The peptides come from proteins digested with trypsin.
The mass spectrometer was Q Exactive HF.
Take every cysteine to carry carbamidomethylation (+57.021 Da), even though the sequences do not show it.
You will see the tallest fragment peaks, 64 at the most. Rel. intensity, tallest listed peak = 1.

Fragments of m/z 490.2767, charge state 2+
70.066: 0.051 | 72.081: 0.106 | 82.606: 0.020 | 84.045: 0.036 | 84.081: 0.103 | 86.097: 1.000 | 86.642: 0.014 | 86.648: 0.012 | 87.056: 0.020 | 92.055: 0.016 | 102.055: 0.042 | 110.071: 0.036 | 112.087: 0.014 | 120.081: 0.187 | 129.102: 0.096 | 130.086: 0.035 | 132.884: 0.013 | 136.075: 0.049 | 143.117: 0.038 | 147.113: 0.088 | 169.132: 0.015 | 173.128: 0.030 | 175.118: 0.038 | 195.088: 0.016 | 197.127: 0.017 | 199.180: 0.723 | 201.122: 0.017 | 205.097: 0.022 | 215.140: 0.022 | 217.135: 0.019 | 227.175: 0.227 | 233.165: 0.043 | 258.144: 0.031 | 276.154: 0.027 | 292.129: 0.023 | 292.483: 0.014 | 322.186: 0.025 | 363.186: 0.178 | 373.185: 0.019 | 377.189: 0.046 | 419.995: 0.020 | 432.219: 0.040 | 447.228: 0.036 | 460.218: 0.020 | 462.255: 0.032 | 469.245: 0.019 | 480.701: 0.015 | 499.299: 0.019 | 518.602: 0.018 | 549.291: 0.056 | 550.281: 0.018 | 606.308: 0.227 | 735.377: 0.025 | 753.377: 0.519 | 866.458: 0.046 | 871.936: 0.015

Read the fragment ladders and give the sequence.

Precursor (2+) at m/z 490.2767: neutral mass 978.539 Da.

The y series is read from the C-terminus and starts from water plus a proton (19.018):
y1 147.113: +128.095 = K
y2 276.154: +129.041 = E
y3 363.186: +87.032 = S
y4 462.255: +99.069 = V
y5 549.291: +87.036 = S
y6 606.308: +57.017 = G
y7 753.377: +147.069 = F
y8 866.458: +113.081 = L/I
From the final y ion to the full peptide (MH+): 113.09 = L/I

The match is LLFGSVSEK (calculated mass 978.539 Da). The steps do not tell L from I, so the letters chosen there are not shown by the ladders.

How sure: near certain
Peak identities: {"imm L/I": 86.097, "a2": 199.180, "y7": 753.377, "y6": 606.308, "b2": 227.175, "imm F": 120.081, "y3": 363.186, "imm V": 72.081, "imm K-NH3": 84.081, "y1-H2O": 129.102, "y1": 147.113, "y5": 549.291, "y7^2": 377.189, "y8": 866.458, "imm E": 102.055, "imm E-H2O": 84.045, "y1-NH3": 130.086, "y4": 462.255, "y2-H2O": 258.144, "y2": 276.154, "int(FGS)": 292.129, "int(FG)": 205.097}